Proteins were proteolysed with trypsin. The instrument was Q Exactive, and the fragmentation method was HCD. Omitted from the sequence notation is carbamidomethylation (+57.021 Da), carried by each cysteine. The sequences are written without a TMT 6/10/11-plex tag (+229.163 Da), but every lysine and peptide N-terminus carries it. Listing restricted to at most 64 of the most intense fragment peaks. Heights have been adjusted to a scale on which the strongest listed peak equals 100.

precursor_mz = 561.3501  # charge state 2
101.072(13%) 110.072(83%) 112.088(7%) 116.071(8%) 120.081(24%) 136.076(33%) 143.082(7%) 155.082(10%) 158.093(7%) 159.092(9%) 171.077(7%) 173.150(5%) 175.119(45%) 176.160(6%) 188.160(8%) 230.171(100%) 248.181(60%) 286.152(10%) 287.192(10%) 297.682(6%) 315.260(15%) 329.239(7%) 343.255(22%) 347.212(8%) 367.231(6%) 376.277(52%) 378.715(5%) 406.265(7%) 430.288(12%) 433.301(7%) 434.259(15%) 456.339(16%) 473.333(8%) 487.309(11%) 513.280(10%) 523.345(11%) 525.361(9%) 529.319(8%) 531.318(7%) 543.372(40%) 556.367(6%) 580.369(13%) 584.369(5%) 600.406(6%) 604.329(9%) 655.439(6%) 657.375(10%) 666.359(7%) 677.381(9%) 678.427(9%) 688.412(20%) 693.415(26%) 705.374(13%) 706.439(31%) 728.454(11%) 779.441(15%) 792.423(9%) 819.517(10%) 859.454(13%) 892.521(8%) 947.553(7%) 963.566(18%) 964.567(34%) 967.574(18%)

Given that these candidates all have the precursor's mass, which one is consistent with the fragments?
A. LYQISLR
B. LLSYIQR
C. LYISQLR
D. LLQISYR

Option B, LLSYIQR.

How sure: very high, 99%
Peak identities:
| m/z | ion |
|---|---|
| 101.072 | imm. Q |
| 112.088 | imm. R-NH3 |
| 136.076 | imm. Y |
| 158.093 | y1-NH3 |
| 175.119 | y1 |
| 230.171 | whole tag |
| 286.152 | y2-NH3 |
| 315.260 | a1 |
| 343.255 | b1 |
| 456.339 | b2 |
| 525.361 | b3-H2O |
| 543.372 | b3 |
| 666.359 | y5 |
| 706.439 | b4 |
| 779.441 | y6 |
| 819.517 | b5 |